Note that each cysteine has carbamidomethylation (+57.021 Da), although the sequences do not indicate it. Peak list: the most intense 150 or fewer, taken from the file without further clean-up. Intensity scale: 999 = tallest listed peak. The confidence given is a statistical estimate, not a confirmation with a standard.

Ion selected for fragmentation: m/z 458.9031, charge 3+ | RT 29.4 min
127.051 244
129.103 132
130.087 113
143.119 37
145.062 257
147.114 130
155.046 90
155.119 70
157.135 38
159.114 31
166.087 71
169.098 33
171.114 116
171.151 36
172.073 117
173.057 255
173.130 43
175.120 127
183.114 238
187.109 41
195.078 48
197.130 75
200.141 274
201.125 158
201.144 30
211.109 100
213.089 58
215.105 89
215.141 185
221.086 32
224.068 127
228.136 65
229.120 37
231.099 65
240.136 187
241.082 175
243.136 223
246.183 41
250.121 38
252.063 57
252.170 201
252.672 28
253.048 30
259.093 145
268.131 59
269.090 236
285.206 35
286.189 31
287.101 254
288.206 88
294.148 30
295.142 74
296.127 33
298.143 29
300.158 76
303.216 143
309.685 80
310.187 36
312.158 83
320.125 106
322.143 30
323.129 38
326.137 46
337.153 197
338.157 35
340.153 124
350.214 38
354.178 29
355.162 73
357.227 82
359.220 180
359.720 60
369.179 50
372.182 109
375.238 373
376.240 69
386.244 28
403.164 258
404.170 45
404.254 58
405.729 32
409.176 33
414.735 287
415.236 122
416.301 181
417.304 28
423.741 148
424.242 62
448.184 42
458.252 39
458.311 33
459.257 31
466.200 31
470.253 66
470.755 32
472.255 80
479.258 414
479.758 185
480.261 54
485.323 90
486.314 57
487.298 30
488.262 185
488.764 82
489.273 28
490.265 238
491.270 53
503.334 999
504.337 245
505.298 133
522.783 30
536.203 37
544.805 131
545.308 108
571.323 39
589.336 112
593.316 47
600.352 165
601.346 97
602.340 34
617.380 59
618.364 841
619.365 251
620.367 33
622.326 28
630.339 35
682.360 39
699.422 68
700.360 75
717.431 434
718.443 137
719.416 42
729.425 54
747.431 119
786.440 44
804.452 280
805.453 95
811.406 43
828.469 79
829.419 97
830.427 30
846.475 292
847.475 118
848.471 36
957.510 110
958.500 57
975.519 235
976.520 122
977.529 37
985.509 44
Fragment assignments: y(1) 147.114, y(2) 303.216, y(3) 416.301, y(4) 503.334, y(4)++ 252.170, y(5) 618.364, y(5)++ 309.685, y(6) 717.431, y(6)++ 359.220, y(7) 846.475, y(7)++ 423.741, y(8) 975.519, y(8)++ 488.262, y(9)++ 544.805, y(11)++ 630.339, b(2) 173.057, b(3) 287.101, y(1)-H2O 129.103, y(1)-NH3 130.087, y(2)-H2O 285.206, y(2)-NH3 286.189, y(3)-NH3++ 200.141, y(4)-H2O 485.323, y(5)-H2O 600.352, y(6)-H2O 699.422, y(6)-H2O++ 350.214, y(7)-H2O 828.469, y(7)-H2O++ 414.735, y(8)-H2O 957.510, y(8)-H2O++ 479.258, y(10)-NH3++ 593.316, b(2)-H2O 155.046, b(3)-H2O 269.090, a(2) 145.062, int GN 172.073, int SL-CO 173.130, int SL-H2O 183.114, int VN(+0.98)-CO 187.109, int SL 201.125, int EV-H2O 211.109, int VN(+0.98) 215.105, int IE-CO 215.141, int NI 228.136, int EV 229.120, int EE-CO 231.099, int EE-H2O 241.082, int IE 243.136, int EE 259.093, int SLR 357.227, int IEE 372.182, int N(+0.98)SLR 472.255, y(4)++ isotope 252.672, y(5)++ isotope 310.187, y(6)++ isotope 359.720, y(7)-H2O++ isotope 415.236, y(3) isotope 417.304, y(7)++ isotope 424.242, y(8)-H2O++ isotope 479.758, y(8)-H2O++ 2nd isotope 480.261, y(8)++ isotope 488.764, y(4) isotope 504.337, y(9)++ isotope 545.308, y(5) isotope 619.365, y(5) 2nd isotope 620.367, y(7) isotope 847.475, y(7) 2nd isotope 848.471, y(8) isotope 976.520, y(8) 2nd isotope 977.529
Candidates:
#1 DGNIEEVN(+0.98)SLRK (99%)
Modified residues: deamidation on N8; Mass error: +6.4 ppm; Matched intensity: 64%; Bond coverage: 11 of 11; Species: Homo sapiens; Precursor neutral mass: 1373.687 Da; Order not shown by the fragments: none

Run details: Species sampled: Homo sapiens. The peptides come from proteins digested with trypsin. Fragment ions were generated by HCD.